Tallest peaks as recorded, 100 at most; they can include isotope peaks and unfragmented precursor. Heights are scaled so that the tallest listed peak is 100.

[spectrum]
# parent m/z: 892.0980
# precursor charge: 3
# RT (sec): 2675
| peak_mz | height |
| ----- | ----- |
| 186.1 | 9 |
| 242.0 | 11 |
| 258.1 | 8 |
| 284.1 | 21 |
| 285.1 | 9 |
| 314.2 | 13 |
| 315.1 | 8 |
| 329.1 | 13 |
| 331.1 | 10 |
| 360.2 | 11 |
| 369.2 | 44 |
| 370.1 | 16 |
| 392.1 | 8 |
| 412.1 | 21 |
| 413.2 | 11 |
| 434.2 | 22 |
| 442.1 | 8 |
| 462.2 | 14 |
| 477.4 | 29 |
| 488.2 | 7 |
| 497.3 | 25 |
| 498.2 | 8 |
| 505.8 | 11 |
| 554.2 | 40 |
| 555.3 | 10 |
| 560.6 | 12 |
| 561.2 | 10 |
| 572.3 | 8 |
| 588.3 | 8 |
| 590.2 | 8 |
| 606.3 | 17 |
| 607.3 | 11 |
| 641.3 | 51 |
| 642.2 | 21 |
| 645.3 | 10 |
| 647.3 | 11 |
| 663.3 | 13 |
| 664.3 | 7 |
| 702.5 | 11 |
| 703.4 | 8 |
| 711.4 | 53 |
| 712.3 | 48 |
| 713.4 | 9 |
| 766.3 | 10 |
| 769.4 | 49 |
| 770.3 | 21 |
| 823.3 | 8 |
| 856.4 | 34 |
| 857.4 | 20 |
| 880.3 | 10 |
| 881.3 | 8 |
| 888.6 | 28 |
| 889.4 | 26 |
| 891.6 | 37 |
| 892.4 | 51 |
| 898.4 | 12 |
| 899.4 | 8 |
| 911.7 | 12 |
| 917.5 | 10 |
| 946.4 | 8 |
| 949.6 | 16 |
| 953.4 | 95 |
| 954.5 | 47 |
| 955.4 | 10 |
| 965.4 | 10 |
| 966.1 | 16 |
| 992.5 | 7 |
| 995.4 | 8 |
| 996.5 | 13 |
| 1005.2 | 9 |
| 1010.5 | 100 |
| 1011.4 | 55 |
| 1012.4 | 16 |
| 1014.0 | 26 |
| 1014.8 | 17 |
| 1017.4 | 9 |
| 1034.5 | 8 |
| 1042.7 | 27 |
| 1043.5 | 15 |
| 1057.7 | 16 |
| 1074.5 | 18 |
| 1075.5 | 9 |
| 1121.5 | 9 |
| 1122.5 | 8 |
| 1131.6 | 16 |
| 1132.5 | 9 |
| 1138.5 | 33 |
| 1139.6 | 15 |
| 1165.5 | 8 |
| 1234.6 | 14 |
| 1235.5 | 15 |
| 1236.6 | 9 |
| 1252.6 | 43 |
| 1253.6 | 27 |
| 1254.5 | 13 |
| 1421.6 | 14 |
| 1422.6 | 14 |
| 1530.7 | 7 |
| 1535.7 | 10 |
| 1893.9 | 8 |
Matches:
  NAAGVFSEPSESTGAITARDEVDPPR selected as M+1, more likely than not
Neutral mass: 2673.272 Da (M+1 peak)
Assigned peaks:
186.1	b2
314.2	b4
369.2	y3
572.3	y16^3+
647.3	b7
856.4	b9-NH3
949.6	y18^2+
965.4	y8-H2O
1014.0	y19^2+
1057.7	y20^2+
1138.5	y10-NH3
1139.6	y10-NH3 isotope

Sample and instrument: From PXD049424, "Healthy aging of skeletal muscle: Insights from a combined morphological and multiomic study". Species: Homo sapiens. The peptides result from digestion with trypsin. Which instrument and fragmentation? Orbitrap Fusion Lumos and HCD. The fragment scans are low resolution (about ±0.5 m/z).